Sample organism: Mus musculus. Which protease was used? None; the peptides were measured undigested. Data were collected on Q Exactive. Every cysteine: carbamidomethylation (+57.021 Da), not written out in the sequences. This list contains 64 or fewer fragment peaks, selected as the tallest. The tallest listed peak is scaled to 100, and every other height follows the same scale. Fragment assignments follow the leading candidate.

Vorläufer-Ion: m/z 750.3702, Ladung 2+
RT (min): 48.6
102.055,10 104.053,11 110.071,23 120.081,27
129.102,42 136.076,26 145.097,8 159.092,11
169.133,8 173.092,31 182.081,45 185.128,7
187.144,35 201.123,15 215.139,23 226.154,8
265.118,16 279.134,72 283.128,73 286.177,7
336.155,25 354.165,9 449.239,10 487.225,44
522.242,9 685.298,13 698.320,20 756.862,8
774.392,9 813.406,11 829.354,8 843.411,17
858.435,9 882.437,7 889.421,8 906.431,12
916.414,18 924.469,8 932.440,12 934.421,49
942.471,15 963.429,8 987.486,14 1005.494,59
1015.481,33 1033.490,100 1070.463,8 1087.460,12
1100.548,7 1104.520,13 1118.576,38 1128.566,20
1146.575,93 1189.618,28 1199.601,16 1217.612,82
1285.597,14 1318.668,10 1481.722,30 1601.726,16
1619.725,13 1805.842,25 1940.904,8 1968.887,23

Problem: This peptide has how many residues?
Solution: The peptide has 13 residues.

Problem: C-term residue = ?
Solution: Tyrosine (Y)

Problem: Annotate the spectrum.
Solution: b(9) = 1033.490; b(10) = 1146.575; b(11) = 1217.612; y(2) = 283.128; a(9) = 1005.494; b(8) = 934.421; y(1) = 182.081; a(10) = 1118.576; a(2) = 187.144; b(9)-H2O = 1015.481; AT internal = 173.092; a(11) = 1189.618; imm(Y) = 136.076; y(3)-H2O = 336.155; b(2) = 215.139; b(10)-H2O = 1128.566; b(8)-H2O = 916.414; y(2)-H2O = 265.118; b(11)-H2O = 1199.601; y(11) = 1285.597; a(8) = 906.431; imm(M) = 104.053; b(12) = 1318.668; y(4)-H2O = 449.239; b(7) = 774.392; y(3) = 354.165; AT-CO internal = 145.097; LAT internal = 286.177; LA internal = 185.128

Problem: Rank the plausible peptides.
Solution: TLTGRMNCVLATY (prob. 0.99)
Probably co-isolated: ARSGDPNMGNSPVPTHWYPY, charge 3, m/z 749.34; its peaks: y(2) = 279.134; b(5) = 487.225; b(7) = 698.320; y(7) = 963.429; b(11) = 1087.460